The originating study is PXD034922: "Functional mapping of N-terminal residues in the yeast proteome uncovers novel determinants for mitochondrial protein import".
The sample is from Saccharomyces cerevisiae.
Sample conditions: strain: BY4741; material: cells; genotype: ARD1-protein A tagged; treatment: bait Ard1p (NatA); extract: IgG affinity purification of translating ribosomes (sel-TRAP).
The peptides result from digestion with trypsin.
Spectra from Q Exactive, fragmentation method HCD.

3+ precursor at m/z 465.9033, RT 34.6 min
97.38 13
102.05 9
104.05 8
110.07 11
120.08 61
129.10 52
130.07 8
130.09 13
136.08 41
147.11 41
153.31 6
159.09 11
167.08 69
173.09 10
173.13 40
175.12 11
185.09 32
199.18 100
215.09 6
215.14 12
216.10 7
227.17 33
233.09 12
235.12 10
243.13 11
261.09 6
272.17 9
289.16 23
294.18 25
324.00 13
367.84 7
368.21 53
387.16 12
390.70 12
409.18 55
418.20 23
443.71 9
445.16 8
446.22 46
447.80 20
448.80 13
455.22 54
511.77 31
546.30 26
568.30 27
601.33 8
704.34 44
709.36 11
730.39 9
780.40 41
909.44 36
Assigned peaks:
m/z 102.05: a1
m/z 104.05: imm. M
m/z 136.08: imm. Y
m/z 175.12: y1
m/z 233.09: a2
m/z 261.09: b2
m/z 289.16: y2
m/z 390.70: y6 2+
m/z 418.20: y3
m/z 446.22: y7-H2O 2+
m/z 455.22: y7 2+
m/z 511.77: y8 2+
m/z 546.30: y4
m/z 568.30: y9 2+
m/z 709.36: y5
m/z 780.40: y6
m/z 909.44: y7
Best hit: EMLIEAYKENR
Probability correct: 99%
Elemental formula: C60H98N16O20S
Precursor error: +1.2 ppm
Explained intensity: 33%
Backbone bonds with an ion: 9 of 10
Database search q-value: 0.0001
Source protein: General negative regulator of transcription subunit 1 (CDC39, P25655)
Observed mass: 1394.688 Da
Order taken from the database: E1-M2